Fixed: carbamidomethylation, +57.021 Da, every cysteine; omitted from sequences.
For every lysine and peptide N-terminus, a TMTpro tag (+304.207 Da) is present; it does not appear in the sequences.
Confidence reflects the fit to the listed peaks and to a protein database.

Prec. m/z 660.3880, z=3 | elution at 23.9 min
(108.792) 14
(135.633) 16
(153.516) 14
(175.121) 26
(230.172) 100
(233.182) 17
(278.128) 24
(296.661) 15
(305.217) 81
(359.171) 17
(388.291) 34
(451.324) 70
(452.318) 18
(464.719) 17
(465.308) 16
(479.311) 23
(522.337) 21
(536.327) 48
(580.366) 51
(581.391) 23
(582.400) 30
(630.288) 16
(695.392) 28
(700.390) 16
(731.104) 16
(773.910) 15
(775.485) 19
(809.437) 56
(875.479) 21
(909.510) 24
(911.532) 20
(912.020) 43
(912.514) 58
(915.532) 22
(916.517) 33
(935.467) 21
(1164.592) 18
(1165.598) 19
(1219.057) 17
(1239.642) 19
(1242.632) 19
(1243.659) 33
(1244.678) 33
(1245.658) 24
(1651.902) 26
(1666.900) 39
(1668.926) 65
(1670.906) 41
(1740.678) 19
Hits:
  KGYNVNDEK, 0.99
Mods: only the fixed ones
Elemental formula: C69[13C]21H146N16[15N]6O26
Mass error: +5.9 ppm
Share of listed intensity explained: 27%
Cleavages seen: 7 of 8
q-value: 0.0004
Species: Mus musculus
Precursor neutral mass: 1978.142 Da
Labelled peaks:
m/z 305.217: tag ion
m/z 451.324: y1
m/z 479.311: b3++
m/z 536.327: b4++
m/z 580.366: y2
m/z 695.392: y3
m/z 700.390: b7++
m/z 809.437: y4
m/z 1242.632: y8

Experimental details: Organism(s): Mus musculus. Protein digestion was performed with trypsin. The instrument in this experiment was Orbitrap Fusion Lumos.